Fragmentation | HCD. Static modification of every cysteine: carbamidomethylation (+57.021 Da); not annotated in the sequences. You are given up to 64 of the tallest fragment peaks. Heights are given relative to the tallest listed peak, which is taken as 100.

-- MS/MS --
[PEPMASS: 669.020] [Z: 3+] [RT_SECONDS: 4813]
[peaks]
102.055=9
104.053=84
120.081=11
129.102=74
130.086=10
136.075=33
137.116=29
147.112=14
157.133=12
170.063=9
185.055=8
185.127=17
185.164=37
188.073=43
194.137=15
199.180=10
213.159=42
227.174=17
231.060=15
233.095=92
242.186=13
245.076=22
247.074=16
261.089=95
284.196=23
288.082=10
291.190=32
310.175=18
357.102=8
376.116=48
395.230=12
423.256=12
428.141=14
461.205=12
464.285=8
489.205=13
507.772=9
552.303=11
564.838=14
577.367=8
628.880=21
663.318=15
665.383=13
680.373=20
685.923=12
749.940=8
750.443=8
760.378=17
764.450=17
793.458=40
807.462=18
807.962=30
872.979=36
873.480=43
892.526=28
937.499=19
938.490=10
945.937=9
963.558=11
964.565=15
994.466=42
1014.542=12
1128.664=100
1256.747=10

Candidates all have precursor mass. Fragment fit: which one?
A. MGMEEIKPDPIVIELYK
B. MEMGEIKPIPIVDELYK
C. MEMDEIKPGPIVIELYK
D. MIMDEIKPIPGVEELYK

Answer: C
b and y ions that find a matching peak: 7 for A, 8 for B, 15 for C and 5 for D.

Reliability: 0.99
Fragment annotation: 147.112 (y1+), 310.175 (y2+), 423.256 (y3+), 552.303 (y4+), 665.383 (y5+), 764.450 (y6+), 1128.664 (y10+), 564.838 (y10++), 1256.747 (y11+), 628.880 (y11++), 749.940 (y13++), 807.462 (y14++), 872.979 (y15++), 937.499 (y16++), 261.089 (b2+), 129.102 (y1-H2O+), 130.086 (y1-NH3+), 233.095 (a2+), 185.164 (IV-CO internal), 213.159 (IV internal), 242.186 (IK internal), 245.076 (DE internal), 247.074 (MD internal), 376.116 (EMD internal), 464.285 (PGPIV internal), 577.367 (PGPIVI internal), 102.055 (imm. E), 104.053 (imm. M), 136.075 (imm. Y), 750.443 (y13++ 13C), 807.962 (y14++ 13C), 873.480 (y15++ 13C)